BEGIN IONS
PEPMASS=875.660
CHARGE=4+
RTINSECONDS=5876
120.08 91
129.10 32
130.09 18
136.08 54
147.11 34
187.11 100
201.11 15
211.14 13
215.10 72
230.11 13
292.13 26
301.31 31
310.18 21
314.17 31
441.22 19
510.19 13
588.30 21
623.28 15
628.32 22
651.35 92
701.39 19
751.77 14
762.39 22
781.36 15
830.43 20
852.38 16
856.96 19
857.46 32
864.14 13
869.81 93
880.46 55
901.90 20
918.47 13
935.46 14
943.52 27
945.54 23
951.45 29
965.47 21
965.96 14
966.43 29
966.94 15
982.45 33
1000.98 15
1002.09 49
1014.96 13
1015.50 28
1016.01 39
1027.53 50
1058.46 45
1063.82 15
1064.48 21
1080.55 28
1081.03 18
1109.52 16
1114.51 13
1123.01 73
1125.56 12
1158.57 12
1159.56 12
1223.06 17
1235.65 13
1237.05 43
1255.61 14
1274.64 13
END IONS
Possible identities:
* DVVVDLVCYRRNGHNEMDEPMFTQPLMYK [90%]
Chemical formula: C152H235N41O46S4; Theoretical neutral mass: 3498.6193 Da; Explained intensity: 51%; Backbone bonds with an ion: 12 of 28; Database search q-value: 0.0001; Protein: 2-oxoglutarate dehydrogenase complex component E1 (Ogdh, Q60597); Residues: 500-528; Neutral mass: 3498.611 Da; Stretches of unproven order: D1-V2, V4-E16, D18-E19, T23-Q24, P25-L26
Ions assigned: 120.08 -> immonium F; 129.10 -> y1-H2O; 130.09 -> y1-NH3; 136.08 -> immonium Y; 147.11 -> y1; 187.11 -> a2; 211.14 -> int. PL; 215.10 -> b2; 230.11 -> int. TQ; 310.18 -> y2; 314.17 -> b3; 441.22 -> y3; 628.32 -> y10 2+; 651.35 -> y5; 762.39 -> y6-NH3; 781.36 -> b20 3+; 880.46 -> y7; 935.46 -> b16 2+; 1000.98 -> b17 2+; 1027.53 -> y8; 1114.51 -> b19-NH3 2+; 1123.01 -> b19 2+; 1158.57 -> y9; 1237.05 -> b21 2+; 1255.61 -> y10

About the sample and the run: Sample from Mus musculus. Enzyme used for proteolysis: trypsin. The peptide ions were fragmented by HCD; the mass spectrometer was Q Exactive HF.